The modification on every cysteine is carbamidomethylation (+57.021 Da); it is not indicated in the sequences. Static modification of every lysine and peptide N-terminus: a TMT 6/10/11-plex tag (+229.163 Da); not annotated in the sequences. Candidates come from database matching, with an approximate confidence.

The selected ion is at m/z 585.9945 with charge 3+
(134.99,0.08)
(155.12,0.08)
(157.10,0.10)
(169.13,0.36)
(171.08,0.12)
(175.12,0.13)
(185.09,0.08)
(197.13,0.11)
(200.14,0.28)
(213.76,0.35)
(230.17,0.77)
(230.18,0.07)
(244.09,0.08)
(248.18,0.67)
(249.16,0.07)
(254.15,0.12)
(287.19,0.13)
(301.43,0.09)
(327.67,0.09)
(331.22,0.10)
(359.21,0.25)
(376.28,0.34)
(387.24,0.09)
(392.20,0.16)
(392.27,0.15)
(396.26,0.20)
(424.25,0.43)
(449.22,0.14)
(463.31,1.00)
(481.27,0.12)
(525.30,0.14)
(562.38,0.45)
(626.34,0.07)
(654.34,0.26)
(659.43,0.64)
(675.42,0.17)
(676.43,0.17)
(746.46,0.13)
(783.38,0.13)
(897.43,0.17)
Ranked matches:
1. GHTEENLSPVSK (prob. 99%)
Modifications: only the fixed ones; Elemental formula: C70[13C]8H128N18[15N]2O25; Calculated mass: 1754.9569 Da; Explained intensity: 67%; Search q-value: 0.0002; Protein match: Soluble lamin-associated protein of 75 kDa (Fam169a, Q5XG69); Species: Mus musculus; Precursor neutral mass: 1754.962 Da; Order not shown by the fragments: none
Peak annotations: 376.28 -> y1 +K, 463.31 -> y2 +S, 562.38 -> y3 +V, 659.43 -> y4 +P, 746.46 -> y5 +S, 287.19 -> b1 +G, 424.25 -> b2 +H, 525.30 -> b3 +T, 654.34 -> b4 +E, 327.67 -> b4++, 783.38 -> b5 +E, 392.20 -> b5++, 897.43 -> b6 +N, 449.22 -> b6++, 254.15 -> b3-H2O++, 396.26 -> a2, 626.34 -> a4, 157.10 -> int. SP-CO, 169.13 -> int. PV-CO, 185.09 -> int. SP, 197.13 -> int. PV, 244.09 -> int. EN, 230.17 -> intact tag

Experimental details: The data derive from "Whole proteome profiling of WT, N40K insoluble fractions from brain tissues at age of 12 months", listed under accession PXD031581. Sample from Mus musculus. Sample conditions: run type: fraction series; material: hippocampus; time: 12 months of age; extract: RIPA-insoluble fraction (8 M urea, 2% SDS); tmt mix: wild type and N40K transgenic; fraction: 33. Digestion: trypsin. Acquisition: HCD on Q Exactive HF.